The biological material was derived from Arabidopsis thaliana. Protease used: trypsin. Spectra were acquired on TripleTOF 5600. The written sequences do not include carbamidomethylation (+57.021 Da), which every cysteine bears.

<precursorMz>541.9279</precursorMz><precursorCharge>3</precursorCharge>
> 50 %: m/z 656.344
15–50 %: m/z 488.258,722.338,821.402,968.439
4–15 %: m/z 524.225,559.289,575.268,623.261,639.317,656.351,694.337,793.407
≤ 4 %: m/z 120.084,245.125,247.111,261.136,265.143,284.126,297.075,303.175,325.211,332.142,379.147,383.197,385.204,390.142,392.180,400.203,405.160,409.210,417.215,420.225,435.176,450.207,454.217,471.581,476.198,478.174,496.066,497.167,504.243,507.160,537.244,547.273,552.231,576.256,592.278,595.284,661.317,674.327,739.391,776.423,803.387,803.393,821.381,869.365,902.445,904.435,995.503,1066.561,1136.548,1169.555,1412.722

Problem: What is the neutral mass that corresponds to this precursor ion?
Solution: A neutral mass of 1622.762 Da follows from (m/z − 1.00728) × 3.

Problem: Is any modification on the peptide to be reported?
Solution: Yes, modified as follows: oxidation on M8.

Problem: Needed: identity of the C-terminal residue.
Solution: Arginine, symbol R.

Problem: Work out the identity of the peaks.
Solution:
mz,ion
303.175,y2
417.215,y3
488.258,y4
559.289,y5
656.344,y6
803.387,y7
902.445,y8
245.125,b2
552.231,b4
623.261,b5
722.338,b6
821.402,b7
968.439,b8
1136.548,b10
639.317,y6-NH3
803.393,b7-H2O
904.435,b8-CH4SO
694.337,a6
793.407,a7
247.111,int(VM[+15.9949])
405.160,int(PFC)
476.198,int(PFCA)
120.084,F immonium

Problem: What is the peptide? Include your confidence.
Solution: FPFCAVVM[+15.9949]PAANQR
Chance of being right: 99%

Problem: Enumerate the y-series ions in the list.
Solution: y2, y3, y4, y5, y6, y7 and y8.